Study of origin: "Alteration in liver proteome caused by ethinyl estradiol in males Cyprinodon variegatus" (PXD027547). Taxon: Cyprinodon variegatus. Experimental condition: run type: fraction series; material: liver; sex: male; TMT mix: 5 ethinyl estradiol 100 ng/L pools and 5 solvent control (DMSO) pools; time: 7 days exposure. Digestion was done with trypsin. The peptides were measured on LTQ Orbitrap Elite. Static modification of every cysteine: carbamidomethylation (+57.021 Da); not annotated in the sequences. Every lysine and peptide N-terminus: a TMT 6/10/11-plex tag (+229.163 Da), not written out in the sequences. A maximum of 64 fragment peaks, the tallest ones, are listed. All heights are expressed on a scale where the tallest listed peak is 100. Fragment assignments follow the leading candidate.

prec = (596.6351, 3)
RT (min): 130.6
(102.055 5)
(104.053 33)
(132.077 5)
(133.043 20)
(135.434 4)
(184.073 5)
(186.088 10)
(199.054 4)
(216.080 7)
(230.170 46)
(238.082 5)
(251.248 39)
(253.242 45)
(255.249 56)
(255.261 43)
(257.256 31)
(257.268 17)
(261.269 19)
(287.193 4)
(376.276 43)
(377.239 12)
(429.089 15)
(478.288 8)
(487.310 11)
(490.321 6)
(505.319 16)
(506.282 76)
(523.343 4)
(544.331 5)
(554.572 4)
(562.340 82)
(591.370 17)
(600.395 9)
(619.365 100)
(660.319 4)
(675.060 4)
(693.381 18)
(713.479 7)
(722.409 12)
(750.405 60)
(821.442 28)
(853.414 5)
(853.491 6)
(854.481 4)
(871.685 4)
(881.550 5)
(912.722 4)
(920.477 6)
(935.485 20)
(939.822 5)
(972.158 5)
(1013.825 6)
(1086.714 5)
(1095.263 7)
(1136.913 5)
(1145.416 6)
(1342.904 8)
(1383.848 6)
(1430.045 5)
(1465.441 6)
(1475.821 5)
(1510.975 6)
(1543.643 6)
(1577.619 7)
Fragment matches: 376.276 (y1 +K), 505.319 (y2 +E), 562.340 (y3 +G), 693.381 (y4 +M), 853.414 (y5 +C), 377.239 (b1 +F), 506.282 (b2 +E), 619.365 (b3 +L), 750.405 (b4 +M), 821.442 (b5 +A), 935.485 (b6 +N), 487.310 (y2-18), 544.331 (y3-18), 478.288 (a2), 591.370 (a3), 722.409 (a4), 186.088 (internal-AN), 102.055 (E immonium), 104.053 (M immonium), 133.043 (C(cam) immonium), 230.170 (whole tag)
Potential peptides:
* FELMANCMGEK: secure
PTMs: only the fixed ones
Calculated mass: 1786.8822 Da
Bonds covered: 10 of 10
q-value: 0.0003
Protein's organism: Cyprinodon variegatus